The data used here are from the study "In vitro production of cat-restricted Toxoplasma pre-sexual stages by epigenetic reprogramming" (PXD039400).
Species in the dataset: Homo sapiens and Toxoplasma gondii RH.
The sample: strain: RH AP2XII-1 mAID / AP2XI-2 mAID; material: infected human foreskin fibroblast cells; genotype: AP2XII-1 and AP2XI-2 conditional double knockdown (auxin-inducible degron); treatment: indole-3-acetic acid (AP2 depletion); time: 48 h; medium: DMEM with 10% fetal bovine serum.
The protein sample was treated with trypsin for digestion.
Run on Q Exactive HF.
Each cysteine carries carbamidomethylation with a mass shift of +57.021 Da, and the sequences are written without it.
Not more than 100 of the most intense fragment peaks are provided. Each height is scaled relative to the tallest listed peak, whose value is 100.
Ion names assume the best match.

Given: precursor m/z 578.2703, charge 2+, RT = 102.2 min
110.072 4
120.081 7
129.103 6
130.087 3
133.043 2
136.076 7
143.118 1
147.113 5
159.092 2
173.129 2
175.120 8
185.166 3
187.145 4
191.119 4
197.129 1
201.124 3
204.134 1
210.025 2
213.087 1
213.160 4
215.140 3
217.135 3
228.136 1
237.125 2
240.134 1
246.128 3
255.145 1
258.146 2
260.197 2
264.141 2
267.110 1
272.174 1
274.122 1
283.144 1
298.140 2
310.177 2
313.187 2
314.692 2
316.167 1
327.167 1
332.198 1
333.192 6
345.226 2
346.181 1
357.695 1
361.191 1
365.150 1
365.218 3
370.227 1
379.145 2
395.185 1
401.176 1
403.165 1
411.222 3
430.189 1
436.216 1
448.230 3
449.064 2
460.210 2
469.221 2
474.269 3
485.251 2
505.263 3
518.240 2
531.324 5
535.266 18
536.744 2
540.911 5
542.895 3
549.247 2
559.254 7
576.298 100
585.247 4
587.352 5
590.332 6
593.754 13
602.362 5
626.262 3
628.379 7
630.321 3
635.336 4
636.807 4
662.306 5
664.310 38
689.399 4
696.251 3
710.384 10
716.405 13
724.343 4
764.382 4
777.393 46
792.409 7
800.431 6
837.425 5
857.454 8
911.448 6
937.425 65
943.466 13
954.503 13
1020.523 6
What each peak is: y1 +R 175.12 | y3 +CL 448.23 | y4 +S 535.27 | y5 +E 664.31 | y6 +L 777.39 | y7 +C 937.43 | y7 2+ 469.22 | b3 +AFC 379.15 | y4-NH3 518.24 | y7-H2O 2+ 460.21 | a2 191.12 | CLE internal 403.17 | F immonium 120.08 | C(cam) immonium 133.04
Sequence: AFCLESCLR - high, 99%
PTMs: only the fixed ones
Chemical formula: C48H78N14O15S2
Matched intensity: 33%
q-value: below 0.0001
Protein's organism: Toxoplasma gondii
Residues the ladder does not order: A1-F2, C7-L8